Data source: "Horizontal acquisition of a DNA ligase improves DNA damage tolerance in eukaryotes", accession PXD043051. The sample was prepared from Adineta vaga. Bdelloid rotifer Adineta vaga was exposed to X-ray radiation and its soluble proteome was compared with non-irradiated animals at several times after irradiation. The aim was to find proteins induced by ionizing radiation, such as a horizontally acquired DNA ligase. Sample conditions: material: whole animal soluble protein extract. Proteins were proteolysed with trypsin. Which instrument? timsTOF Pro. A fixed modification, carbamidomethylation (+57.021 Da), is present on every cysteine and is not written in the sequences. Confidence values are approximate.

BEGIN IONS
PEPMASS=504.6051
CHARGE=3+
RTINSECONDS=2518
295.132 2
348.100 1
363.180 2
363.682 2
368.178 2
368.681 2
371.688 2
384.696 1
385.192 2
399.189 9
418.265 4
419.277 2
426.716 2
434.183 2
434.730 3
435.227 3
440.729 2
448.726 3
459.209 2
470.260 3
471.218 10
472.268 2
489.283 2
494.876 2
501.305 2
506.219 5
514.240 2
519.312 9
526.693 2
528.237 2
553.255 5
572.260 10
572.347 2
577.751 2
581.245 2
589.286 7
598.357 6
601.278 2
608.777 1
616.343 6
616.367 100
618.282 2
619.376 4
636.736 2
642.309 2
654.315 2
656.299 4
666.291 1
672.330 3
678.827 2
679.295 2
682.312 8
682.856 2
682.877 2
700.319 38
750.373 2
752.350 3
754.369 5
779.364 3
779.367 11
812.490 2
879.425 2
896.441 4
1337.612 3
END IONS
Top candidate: FWHTQPVPTIGTK
Estimated confidence: firm, 99%
Modified residues: none
Precursor mass error: +0.1 ppm
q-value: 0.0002
Precursor neutral mass: 1510.793 Da
Order taken from the database: W2-H3, I10-K13
Explained peaks:
  399.189 b6^2+
  418.265 y4
  448.726 b7^2+
  470.260 PTIGT internal
  471.218 b3
  501.305 y5-18
  519.312 y5
  553.255 WHTQ internal
  572.260 b4
  598.357 y6-18
  616.367 y6
  672.330 a5
  682.312 b5-18
  682.877 y12^2+
  700.319 b5
  779.364 b6-18
  812.490 y8
  879.425 b7-17
  896.441 b7